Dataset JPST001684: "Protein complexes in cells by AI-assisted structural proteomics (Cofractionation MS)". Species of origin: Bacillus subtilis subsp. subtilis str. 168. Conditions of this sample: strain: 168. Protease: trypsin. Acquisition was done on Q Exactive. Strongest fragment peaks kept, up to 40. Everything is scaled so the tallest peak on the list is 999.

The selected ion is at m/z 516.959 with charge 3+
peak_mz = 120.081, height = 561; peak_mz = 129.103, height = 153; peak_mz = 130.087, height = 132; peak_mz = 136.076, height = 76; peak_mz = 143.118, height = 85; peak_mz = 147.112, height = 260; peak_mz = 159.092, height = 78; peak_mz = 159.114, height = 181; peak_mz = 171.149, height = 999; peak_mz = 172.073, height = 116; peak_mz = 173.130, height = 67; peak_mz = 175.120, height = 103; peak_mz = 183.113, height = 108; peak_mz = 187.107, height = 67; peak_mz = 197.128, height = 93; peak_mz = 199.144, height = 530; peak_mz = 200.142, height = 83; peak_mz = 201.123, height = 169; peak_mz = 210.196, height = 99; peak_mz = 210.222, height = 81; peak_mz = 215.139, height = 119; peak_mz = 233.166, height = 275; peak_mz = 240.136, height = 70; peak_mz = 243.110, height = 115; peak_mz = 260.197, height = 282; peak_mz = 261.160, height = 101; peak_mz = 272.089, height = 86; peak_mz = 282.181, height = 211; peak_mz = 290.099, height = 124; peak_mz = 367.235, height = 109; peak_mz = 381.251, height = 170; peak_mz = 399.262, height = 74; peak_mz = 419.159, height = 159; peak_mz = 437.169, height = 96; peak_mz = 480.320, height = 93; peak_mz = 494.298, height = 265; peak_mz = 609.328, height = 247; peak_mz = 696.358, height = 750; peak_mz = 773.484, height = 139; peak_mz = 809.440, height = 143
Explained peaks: 147.11 is y1; 260.20 is y2; 494.30 is y4; 609.33 is y5; 696.36 is y6; 809.44 is y7; 199.14 is b2; 399.26 is b4; 129.10 is y1-H2O; 130.09 is y1-NH3; 381.25 is b4-H2O; 480.32 is b5-H2O; 171.15 is a2; 159.11 is int. SV-CO; 172.07 is int. GN; 173.13 is int. IS-CO; 183.11 is int. IS-H2O; 187.11 is int. SV; 201.12 is int. IS; 233.17 is int. FI-CO; 243.11 is int. AGN; 261.16 is int. FI; 272.09 is int. SDS-H2O; 290.10 is int. SDS; 437.17 is int. SDSF; 120.08 is imm(F)
Putative peptide: VVISVAGNISDSFIK
Estimated probability: 99%
Alternative assignments: nothing close
Modified residues: none
Chemical formula: C70H117N17O22
Bond coverage: 8 of 14
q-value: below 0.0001
Species: Bacillus subtilis
Neutral mass: 1547.855 Da
Residues whose order the peaks leave open: I3-S4, V5-N8, S12-F13